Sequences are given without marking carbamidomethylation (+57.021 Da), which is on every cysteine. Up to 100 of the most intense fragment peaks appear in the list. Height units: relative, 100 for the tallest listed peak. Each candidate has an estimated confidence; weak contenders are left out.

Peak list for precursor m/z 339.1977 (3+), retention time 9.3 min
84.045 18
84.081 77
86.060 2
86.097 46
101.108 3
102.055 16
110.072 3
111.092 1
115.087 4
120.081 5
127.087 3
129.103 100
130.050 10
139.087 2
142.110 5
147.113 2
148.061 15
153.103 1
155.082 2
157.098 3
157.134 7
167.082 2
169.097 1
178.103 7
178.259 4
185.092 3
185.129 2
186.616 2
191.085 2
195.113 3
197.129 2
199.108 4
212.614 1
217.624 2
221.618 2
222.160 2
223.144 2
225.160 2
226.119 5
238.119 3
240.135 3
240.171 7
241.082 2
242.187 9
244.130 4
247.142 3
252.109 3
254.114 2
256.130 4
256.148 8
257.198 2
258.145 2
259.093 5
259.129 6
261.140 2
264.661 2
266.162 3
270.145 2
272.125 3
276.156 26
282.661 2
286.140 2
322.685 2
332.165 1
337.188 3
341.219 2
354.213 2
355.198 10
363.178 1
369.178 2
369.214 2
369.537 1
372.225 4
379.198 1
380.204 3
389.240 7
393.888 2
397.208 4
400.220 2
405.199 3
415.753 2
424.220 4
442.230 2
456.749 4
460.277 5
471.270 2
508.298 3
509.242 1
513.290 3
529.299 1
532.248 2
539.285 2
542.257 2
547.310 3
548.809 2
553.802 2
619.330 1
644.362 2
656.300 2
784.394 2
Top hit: KKDPSALKE, 0.99
Theoretical neutral mass: 1014.5710 Da | Share of listed intensity explained: 71% | Taxon: Homo sapiens | Precursor neutral mass: 1014.571 Da
Matched peaks: immonium E-H2O at 84.045 | immonium K-NH3 at 84.081 | immonium L/I at 86.097 | a1 at 101.108 | immonium E at 102.055 | b2 2+ at 129.103 | y1-H2O at 130.050 | y1 at 148.061 | PS-CO internal at 157.098 | AL-CO internal at 157.134 | PS-H2O internal at 167.082 | b3-NH3 2+ at 178.103 | PS internal at 185.092 | AL internal at 185.129 | b3 2+ at 186.616 | PSA-H2O internal at 238.119 | b2-NH3 at 240.171 | LK internal at 242.187 | KD internal at 244.130 | PSA internal at 256.130 | b2 at 257.198 | y2-H2O at 258.145 | y2-NH3 at 259.129 | b5-NH3 2+ at 270.145 | y2 at 276.156 | y6 2+ at 322.685 | b3-H2O at 354.213 | b3-NH3 at 355.198 | PSAL internal at 369.214 | b3 at 372.225 | y3 at 389.240 | y4 at 460.277 | y5-H2O at 529.299 | b5-NH3 at 539.285 | y5 at 547.310 | y6 at 644.362

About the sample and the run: Source organism: Homo sapiens. Sample details: material: cell lysate affinity pull-down; extract: anti-HA pull-down. Protein cleavage by Glu-C. Measured on Orbitrap Fusion Lumos (HCD).